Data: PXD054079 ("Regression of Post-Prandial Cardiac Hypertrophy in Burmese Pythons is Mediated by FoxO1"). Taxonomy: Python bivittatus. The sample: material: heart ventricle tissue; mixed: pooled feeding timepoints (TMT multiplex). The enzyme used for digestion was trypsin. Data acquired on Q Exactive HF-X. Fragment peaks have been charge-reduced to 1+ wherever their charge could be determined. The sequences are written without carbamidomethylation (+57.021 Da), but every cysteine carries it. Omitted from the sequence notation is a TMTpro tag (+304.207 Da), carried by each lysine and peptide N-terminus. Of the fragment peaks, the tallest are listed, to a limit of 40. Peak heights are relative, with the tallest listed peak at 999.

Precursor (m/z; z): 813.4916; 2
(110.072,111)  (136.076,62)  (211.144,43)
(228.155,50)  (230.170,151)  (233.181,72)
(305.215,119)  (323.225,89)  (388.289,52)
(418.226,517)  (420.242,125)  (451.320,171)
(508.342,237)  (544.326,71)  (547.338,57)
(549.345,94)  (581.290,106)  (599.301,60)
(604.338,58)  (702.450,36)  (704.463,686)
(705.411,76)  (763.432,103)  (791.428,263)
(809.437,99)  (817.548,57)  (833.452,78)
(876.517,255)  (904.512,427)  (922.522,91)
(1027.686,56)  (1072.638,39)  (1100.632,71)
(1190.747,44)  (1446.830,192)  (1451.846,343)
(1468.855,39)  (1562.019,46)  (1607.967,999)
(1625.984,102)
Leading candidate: unidentified